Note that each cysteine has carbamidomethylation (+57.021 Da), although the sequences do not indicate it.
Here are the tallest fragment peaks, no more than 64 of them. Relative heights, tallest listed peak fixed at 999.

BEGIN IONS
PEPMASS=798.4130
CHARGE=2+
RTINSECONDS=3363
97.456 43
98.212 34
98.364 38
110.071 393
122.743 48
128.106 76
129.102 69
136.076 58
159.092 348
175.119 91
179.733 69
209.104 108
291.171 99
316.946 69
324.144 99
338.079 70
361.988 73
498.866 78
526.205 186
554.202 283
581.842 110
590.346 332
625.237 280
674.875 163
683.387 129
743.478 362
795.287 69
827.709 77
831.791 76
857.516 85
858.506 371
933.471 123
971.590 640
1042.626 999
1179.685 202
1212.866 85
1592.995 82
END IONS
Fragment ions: 110.07: imm H; 159.09: imm W; 175.12: y1; 209.10: int HA; 324.14: int WH; 526.21: a4; 554.20: b4; 590.35: y11++; 625.24: b5; 674.88: y12-NH3++; 683.39: y12++; 743.48: y7; 858.51: y8; 971.59: y9; 1042.63: y10; 1179.69: y11
Hits:
1) DDWHALN(deam)SLIALAR | 0.99
Monoisotopic mass: 1594.8104 Da; Cleavages seen: 7 of 13; Measured neutral mass: 1594.811 Da; Residues the ladder does not order: S8-A13

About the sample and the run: The material is from Prevotella intermedia ATCC 25611 = DSM 20706. The sample: strain: ATCC 25611. The peptides result from digestion with trypsin. Acquisition was done on Orbitrap Fusion Lumos.